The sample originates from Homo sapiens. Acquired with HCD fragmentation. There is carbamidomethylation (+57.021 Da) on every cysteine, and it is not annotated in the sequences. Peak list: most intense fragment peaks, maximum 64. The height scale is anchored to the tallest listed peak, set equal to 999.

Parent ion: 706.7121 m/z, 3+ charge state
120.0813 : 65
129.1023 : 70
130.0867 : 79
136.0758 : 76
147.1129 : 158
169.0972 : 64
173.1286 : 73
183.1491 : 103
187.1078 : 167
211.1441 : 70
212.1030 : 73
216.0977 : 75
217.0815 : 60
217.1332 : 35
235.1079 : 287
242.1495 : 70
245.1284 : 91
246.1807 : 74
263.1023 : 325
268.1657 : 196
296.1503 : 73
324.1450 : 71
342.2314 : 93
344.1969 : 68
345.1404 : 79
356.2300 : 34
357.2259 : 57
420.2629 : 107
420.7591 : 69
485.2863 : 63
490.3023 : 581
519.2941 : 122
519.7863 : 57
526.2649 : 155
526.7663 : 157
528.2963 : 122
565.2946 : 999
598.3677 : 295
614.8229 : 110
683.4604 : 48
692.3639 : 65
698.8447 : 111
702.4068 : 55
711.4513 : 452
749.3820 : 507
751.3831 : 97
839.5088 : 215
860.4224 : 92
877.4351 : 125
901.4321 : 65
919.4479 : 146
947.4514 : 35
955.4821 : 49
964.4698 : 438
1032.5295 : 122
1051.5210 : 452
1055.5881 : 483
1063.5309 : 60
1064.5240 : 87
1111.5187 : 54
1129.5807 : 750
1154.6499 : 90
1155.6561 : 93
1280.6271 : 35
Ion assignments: 147.1129 is y1, 246.1807 is y2, 490.3023 is y4, 692.3639 is y6, 749.3820 is y7, 877.4351 is y8, 964.4698 is y9, 1063.5309 is y10, 485.2863 is b4, 598.3677 is b5, 711.4513 is b6, 356.2300 is b6++, 839.5088 is b7, 420.2629 is b7++, 1055.5881 is b9, 528.2963 is b9++, 1154.6499 is b10, 129.1023 is y1-H2O, 130.0867 is y1-NH3, 860.4224 is y8-NH3, 947.4514 is y9-NH3, 519.2941 is b9-H2O++, 519.7863 is b9-NH3++, 683.4604 is a6, 169.0972 is int. VS-H2O, 187.1078 is int. VS, 216.0977 is int. SQ, 217.0815 is int. TD, 217.1332 is int. PF-CO, 242.1495 is int. LQ, 245.1284 is int. PF, 344.1969 is int. PFV, 345.1404 is int. QTD, 120.0813 is imm. F, 1155.6561 is b10 isotope
Best hit: RAKQ[Deamidated]LLQTDVSQGSDPFVK (prob. 0.99)
Modifications: deamidation on Q4
Monoisotopic mass: 2117.1117 Da
Protein: Synaptotagmin-17 (SYT17, Q9BSW7)
Protein positions: 344-362
Species: Homo sapiens
Order not shown by the fragments: R1-Q4, T8-D9, S14-D15, P16-F17